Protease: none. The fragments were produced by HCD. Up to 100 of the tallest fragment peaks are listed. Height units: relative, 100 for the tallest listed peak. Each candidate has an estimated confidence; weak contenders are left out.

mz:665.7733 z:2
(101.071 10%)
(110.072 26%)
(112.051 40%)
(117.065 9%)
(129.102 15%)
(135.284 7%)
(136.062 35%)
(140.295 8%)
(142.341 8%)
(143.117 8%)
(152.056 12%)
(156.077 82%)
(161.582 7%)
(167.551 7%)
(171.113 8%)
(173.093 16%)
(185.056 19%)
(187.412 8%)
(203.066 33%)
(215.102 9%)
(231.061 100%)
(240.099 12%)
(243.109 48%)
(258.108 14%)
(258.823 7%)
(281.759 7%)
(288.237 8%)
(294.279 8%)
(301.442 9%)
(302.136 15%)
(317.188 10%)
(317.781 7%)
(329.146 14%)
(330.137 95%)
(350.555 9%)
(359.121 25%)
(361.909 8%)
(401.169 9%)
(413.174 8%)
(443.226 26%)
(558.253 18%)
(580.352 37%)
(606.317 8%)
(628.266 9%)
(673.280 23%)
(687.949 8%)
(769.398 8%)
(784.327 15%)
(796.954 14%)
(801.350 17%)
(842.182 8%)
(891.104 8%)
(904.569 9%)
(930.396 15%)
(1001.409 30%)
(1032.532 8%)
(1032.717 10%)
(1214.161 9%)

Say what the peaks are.
156.08 [y1] | 243.11 [y2] | 443.23 [y4] | 558.25 [y5] | 673.28 [y6] | 231.06 [b2] | 401.17 [b4] | 1001.41 [b9] | 203.07 [a2] | 302.14 [a3] | 143.12 [int. VA-CO] | 171.11 [int. VA] | 215.10 [int. DV] | 240.10 [int. EQ-H2O] | 258.11 [int. EQ] | 329.15 [int. AEQ] | 359.12 [int. QDD] | 101.07 [immonium Q] | 110.07 [immonium H]

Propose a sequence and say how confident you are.
DDVAEQDDISSH (99%)

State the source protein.
FYN-binding protein 1 (FYB1, O15117), residues 596 to 607.